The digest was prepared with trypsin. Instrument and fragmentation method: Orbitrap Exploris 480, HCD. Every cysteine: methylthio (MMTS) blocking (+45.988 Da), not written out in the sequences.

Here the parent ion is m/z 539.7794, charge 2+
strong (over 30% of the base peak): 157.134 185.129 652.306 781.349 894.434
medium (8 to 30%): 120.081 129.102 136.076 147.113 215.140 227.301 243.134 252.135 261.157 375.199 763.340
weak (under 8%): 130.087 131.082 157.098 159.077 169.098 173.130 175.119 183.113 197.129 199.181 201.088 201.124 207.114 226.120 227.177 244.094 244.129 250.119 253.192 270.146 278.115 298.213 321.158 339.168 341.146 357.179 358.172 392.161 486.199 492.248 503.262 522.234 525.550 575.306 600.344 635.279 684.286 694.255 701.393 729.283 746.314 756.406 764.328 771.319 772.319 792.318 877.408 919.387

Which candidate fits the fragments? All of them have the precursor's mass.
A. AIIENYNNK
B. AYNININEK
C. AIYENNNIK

Answer: A
Number of matched b and y ions: 8 for A, 1 for B and 3 for C.

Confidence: high, 99%
What each peak is: 147.11 y1 | 261.16 y2 | 375.20 y3 | 652.31 y5 | 781.35 y6 | 894.43 y7 | 185.13 b2 | 298.21 b3 | 129.10 y1-H2O | 130.09 y1-NH3 | 244.13 y2-NH3 | 358.17 y3-NH3 | 635.28 y5-NH3 | 763.34 y6-H2O | 764.33 y6-NH3 | 877.41 y7-NH3 | 157.13 a2 | 199.18 int II-CO | 215.14 int IE-CO | 227.18 int II | 243.13 int IE | 244.09 int EN | 250.12 int NY-CO | 278.12 int NY | 339.17 int IEN-H2O | 357.18 int IEN | 136.08 Imm-Y